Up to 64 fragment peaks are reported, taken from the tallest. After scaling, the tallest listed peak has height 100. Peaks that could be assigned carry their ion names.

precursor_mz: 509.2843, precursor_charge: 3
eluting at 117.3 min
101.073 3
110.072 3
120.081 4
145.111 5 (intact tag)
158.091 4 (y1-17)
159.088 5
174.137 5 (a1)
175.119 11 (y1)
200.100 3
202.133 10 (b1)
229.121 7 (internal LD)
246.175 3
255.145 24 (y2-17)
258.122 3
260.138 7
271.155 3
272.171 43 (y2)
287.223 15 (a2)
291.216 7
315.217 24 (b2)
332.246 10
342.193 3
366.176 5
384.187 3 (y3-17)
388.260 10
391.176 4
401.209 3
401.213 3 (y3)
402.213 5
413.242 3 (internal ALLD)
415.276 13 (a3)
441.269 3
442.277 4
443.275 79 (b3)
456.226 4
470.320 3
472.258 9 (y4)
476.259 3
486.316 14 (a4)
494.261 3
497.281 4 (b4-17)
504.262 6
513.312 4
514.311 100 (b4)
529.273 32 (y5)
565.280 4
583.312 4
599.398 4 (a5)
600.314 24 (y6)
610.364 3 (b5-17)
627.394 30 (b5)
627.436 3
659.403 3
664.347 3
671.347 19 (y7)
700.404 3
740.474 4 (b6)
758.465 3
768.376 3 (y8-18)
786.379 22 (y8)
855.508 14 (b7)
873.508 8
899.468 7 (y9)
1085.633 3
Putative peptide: (itraq4)-GIQALLDAAGAEPR
Reliability: 0.99
Calculated monoisotopic mass: 1524.8382 Da; Precursor error: -4.7 ppm; Explained intensity: 79%; Bonds covered: 13 of 13; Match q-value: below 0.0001; From protein: Ribonuclease R (vacB, B7JBZ2); Protein positions: 589-602; Taxon: Acidithiobacillus ferrooxidans; Precursor neutral mass: 1524.831 Da; Stretches of unproven order: none

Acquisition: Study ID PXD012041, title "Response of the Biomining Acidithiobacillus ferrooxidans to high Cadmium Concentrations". This sample is of Acidithiobacillus ferrooxidans ATCC 53993 origin. Conditions of this sample: strain: ATCC 53993; material: cells; itraq mix: control (114), adapted to 100 mM CdSO4 (115), 60 min shock in 75 mM CdSO4 (116). The protease used was trypsin. MS instrument: TripleTOF 5600.